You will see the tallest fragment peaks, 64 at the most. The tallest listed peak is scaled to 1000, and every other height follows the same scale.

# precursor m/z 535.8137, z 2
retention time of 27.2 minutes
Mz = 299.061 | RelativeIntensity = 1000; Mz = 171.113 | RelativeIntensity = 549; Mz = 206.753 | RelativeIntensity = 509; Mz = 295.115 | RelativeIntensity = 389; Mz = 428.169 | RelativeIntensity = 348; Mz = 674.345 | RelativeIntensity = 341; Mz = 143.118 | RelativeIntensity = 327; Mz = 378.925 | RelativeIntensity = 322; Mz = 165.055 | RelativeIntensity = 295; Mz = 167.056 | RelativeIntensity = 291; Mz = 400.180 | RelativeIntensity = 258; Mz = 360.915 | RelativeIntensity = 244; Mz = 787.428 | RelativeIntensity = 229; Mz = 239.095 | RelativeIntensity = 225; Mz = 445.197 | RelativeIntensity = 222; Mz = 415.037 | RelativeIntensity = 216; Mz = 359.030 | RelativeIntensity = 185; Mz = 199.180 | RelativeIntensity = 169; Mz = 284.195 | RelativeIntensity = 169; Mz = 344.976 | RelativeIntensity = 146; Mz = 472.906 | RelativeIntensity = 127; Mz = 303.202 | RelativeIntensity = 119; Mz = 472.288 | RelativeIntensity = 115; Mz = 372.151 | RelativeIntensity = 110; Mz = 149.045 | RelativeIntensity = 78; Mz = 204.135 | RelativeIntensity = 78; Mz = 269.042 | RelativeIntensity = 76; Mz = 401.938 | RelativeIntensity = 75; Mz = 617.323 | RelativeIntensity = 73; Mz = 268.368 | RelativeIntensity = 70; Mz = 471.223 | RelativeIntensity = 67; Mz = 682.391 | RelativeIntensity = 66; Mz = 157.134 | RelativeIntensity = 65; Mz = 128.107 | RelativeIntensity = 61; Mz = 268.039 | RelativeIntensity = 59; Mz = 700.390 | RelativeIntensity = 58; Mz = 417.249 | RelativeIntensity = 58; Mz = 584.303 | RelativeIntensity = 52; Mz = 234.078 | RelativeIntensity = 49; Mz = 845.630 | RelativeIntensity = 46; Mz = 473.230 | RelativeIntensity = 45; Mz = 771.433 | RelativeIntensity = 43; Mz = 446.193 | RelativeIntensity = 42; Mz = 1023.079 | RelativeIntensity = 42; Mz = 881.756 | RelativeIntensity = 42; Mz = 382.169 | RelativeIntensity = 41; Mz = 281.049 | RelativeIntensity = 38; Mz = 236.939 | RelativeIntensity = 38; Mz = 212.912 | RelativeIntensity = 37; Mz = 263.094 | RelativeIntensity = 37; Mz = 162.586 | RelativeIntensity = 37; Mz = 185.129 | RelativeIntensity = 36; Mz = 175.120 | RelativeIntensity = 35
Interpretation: VAIIGAENVGK
Estimated confidence: 0.99
Mods: none
Elemental formula: C47H83N13O15
Calculated mass: 1069.6132 Da
Precursor error: -0.3 ppm
Explained intensity: 27%
Cleavages seen: 7 of 10
Protein: GTP-binding protein (PFDSM3638_01955, A0A5C0XMI5)
Taxon: Pyrococcus furiosus
Observed mass: 1069.613 Da
Residues whose order the peaks leave open: V1-A2, A6-E7, G10-K11
Peaks accounted for:
Mz = 299.061 | RelativeIntensity = 1000 | label = unassigned; Mz = 171.113 | RelativeIntensity = 549 | label = b2; Mz = 206.753 | RelativeIntensity = 509 | label = unassigned; Mz = 295.115 | RelativeIntensity = 389 | label = unassigned; Mz = 428.169 | RelativeIntensity = 348 | label = unassigned; Mz = 674.345 | RelativeIntensity = 341 | label = y7; Mz = 143.118 | RelativeIntensity = 327 | label = a2; Mz = 378.925 | RelativeIntensity = 322 | label = unassigned; Mz = 165.055 | RelativeIntensity = 295 | label = unassigned; Mz = 167.056 | RelativeIntensity = 291 | label = unassigned; Mz = 400.180 | RelativeIntensity = 258 | label = internal ENVG; Mz = 360.915 | RelativeIntensity = 244 | label = unassigned; Mz = 787.428 | RelativeIntensity = 229 | label = y8; Mz = 239.095 | RelativeIntensity = 225 | label = unassigned; Mz = 445.197 | RelativeIntensity = 222 | label = unassigned; Mz = 415.037 | RelativeIntensity = 216 | label = unassigned; Mz = 359.030 | RelativeIntensity = 185 | label = unassigned; Mz = 199.180 | RelativeIntensity = 169 | label = unassigned; Mz = 284.195 | RelativeIntensity = 169 | label = b3; Mz = 344.976 | RelativeIntensity = 146 | label = unassigned; Mz = 472.906 | RelativeIntensity = 127 | label = unassigned; Mz = 303.202 | RelativeIntensity = 119 | label = y3; Mz = 472.288 | RelativeIntensity = 115 | label = unassigned; Mz = 372.151 | RelativeIntensity = 110 | label = internal GAEN; Mz = 149.045 | RelativeIntensity = 78 | label = unassigned; Mz = 204.135 | RelativeIntensity = 78 | label = y2; Mz = 269.042 | RelativeIntensity = 76 | label = unassigned; Mz = 401.938 | RelativeIntensity = 75 | label = unassigned; Mz = 617.323 | RelativeIntensity = 73 | label = y6; Mz = 268.368 | RelativeIntensity = 70 | label = unassigned; Mz = 471.223 | RelativeIntensity = 67 | label = unassigned; Mz = 682.391 | RelativeIntensity = 66 | label = unassigned; Mz = 157.134 | RelativeIntensity = 65 | label = unassigned; Mz = 128.107 | RelativeIntensity = 61 | label = unassigned; Mz = 268.039 | RelativeIntensity = 59 | label = unassigned; Mz = 700.390 | RelativeIntensity = 58 | label = unassigned; Mz = 417.249 | RelativeIntensity = 58 | label = y4; Mz = 584.303 | RelativeIntensity = 52 | label = unassigned; Mz = 234.078 | RelativeIntensity = 49 | label = unassigned; Mz = 845.630 | RelativeIntensity = 46 | label = unassigned; Mz = 473.230 | RelativeIntensity = 45 | label = unassigned; Mz = 771.433 | RelativeIntensity = 43 | label = unassigned; Mz = 446.193 | RelativeIntensity = 42 | label = unassigned; Mz = 1023.079 | RelativeIntensity = 42 | label = unassigned; Mz = 881.756 | RelativeIntensity = 42 | label = unassigned; Mz = 382.169 | RelativeIntensity = 41 | label = unassigned; Mz = 281.049 | RelativeIntensity = 38 | label = unassigned; Mz = 236.939 | RelativeIntensity = 38 | label = unassigned; Mz = 212.912 | RelativeIntensity = 37 | label = unassigned; Mz = 263.094 | RelativeIntensity = 37 | label = unassigned; Mz = 162.586 | RelativeIntensity = 37 | label = unassigned; Mz = 185.129 | RelativeIntensity = 36 | label = unassigned; Mz = 175.120 | RelativeIntensity = 35 | label = unassigned

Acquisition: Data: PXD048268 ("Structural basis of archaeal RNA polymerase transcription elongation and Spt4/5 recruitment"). Sample: Pyrococcus furiosus. Sample details: strain: HisOnly; material: His-tag affinity eluate from cell lysate; genotype: plasmid expressing 6xHis-tag only; treatment: pulldown bait: His-tag only (control); time: 12 hours growth; medium: half-strength SME with yeast extract, peptone, pyruvate; setting: 95 °C, anaerobic. The digesting enzyme was trypsin. Analysis was carried out on Q Exactive HF.